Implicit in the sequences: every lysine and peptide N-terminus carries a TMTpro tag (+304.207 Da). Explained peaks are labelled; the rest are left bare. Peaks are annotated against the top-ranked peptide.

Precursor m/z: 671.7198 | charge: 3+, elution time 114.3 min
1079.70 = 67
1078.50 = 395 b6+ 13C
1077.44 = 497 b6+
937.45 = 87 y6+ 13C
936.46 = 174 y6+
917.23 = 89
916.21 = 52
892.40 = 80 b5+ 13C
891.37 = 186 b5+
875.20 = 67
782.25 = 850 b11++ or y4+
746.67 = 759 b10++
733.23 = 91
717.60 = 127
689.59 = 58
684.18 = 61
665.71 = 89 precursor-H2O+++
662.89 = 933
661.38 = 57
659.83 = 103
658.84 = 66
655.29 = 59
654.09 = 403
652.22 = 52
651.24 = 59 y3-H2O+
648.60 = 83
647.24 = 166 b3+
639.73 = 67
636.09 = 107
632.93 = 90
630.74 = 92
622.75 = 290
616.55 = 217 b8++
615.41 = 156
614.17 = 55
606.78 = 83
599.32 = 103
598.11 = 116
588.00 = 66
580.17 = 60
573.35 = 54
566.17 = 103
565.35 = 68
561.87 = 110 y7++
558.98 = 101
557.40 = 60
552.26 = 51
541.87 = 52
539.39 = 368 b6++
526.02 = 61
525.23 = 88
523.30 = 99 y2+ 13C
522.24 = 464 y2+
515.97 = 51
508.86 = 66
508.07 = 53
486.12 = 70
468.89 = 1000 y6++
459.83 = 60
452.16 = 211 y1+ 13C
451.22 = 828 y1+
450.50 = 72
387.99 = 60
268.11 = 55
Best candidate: NVEPFWPGLFAK
Match confidence: 0.99
Mods: only the fixed ones
Chemical formula: C86[13C]14H147N17[15N]4O22
Precursor mass error: -0.2 ppm
Explained intensity: 58%
Bonds covered: 6 of 11
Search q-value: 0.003
Source protein: Large ribosomal subunit protein P1 (RPLP1, P05386)
Location: 38-49
Cleavage: one end was not made by the enzyme
Order not shown by the fragments: N1-E3, P4-F5, P7-G8, L9-F10

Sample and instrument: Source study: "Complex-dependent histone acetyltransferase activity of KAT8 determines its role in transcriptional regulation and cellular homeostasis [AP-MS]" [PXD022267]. Organism of origin: Homo sapiens. Recorded for this sample: strain: THP-1; material: cells, anti-FLAG immunoprecipitate; treatment: anti-FLAG pull-down; mixed bait: parental, FLAG-KANSL2, FLAG-KANSL3, FLAG-KAT8. The enzyme used for digestion was trypsin. Instrument and fragmentation method: Orbitrap Fusion Lumos, CID. Expect fragment mass errors of up to 0.5 m/z.